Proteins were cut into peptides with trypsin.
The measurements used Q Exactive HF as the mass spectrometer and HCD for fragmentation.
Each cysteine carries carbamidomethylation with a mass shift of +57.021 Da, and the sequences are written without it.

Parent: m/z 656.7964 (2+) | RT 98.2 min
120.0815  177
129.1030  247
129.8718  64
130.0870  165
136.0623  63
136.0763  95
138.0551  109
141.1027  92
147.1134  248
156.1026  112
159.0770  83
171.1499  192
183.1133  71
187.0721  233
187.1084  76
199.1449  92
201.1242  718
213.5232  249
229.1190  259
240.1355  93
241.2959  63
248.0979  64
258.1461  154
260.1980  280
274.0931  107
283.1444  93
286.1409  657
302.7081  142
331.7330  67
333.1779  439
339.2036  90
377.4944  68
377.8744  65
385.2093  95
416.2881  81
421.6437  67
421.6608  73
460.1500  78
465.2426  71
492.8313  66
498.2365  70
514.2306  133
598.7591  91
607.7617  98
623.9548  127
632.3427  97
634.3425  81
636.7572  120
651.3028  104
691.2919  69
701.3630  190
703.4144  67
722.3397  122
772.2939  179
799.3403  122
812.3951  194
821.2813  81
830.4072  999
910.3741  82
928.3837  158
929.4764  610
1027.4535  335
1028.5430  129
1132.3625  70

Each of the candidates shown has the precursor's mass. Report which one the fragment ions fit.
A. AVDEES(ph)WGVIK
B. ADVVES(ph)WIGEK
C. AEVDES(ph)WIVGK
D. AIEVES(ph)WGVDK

B, namely ADVVES(ph)WIGEK.

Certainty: 0.99
Labelled peaks:
| m/z | ion |
|---|---|
| 147.11 | y1 |
| 333.18 | y3 |
| 632.34 | y5 |
| 799.34 | y6 |
| 928.38 | y7 |
| 1027.45 | y8 |
| 514.23 | y8^2 |
| 187.07 | b2 |
| 286.14 | b3 |
| 385.21 | b4 |
| 129.10 | y1-18 |
| 130.09 | y1-17 |
| 701.36 | y6-98 |
| 830.41 | y7-98 |
| 910.37 | y7-18 |
| 929.48 | y8-98 |
| 465.24 | y8-98^2 |
| 1028.54 | y9-98 |
| 159.08 | a2 |
| 258.15 | a3 |
| 171.15 | int. VV-28 |
| 199.14 | int. VV |
| 201.12 | int. VE-28 |
| 229.12 | int. VE |